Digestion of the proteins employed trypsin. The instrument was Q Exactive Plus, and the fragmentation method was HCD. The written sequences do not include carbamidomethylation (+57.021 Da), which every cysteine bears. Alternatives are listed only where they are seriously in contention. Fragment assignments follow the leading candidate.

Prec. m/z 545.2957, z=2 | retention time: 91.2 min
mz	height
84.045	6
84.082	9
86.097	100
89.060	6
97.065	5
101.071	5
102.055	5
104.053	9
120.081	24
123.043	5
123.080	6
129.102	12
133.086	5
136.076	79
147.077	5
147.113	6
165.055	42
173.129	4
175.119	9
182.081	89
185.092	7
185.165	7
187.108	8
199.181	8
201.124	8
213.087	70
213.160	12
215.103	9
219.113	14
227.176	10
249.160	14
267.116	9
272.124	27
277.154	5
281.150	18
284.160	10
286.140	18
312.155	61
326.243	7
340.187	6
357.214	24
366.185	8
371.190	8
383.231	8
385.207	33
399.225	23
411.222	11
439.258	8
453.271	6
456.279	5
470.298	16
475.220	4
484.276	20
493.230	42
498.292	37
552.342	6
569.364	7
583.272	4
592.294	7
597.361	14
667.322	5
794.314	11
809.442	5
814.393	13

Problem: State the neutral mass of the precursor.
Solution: 1088.577 Da [(m/z − 1.00728) × 2].

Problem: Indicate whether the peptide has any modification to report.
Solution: No modifications to list.

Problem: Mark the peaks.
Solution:
86.097 → immonium L/I
182.081 → y1
136.076 → immonium Y
213.087 → int PD
312.155 → int VPD
493.230 → y4
498.292 → b5
385.207 → b4
272.124 → b3
357.214 → a4
399.225 → int GDII
286.140 → int GDI
281.150 → y2
470.298 → a5
597.361 → b6
213.160 → int IV
129.102 → a2
411.222 → int VPDV
227.176 → int II
215.103 → int DV
199.181 → int II-28
187.108 → int DV-28
326.243 → int IIV
185.092 → int PD-28
592.294 → y5
185.165 → int IV-28
569.364 → a6
809.442 → b8
475.220 → y4-18

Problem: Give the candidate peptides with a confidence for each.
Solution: VGDIIVPDVY
Certainty: high
Alternative assignments: none

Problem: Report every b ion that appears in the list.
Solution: b3, b4, b5, b6 and b8.

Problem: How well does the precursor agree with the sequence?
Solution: The error is +1.3 ppm relative to the theoretical m/z of 545.2950.

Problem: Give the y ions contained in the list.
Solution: y1, y2, y4 and y5.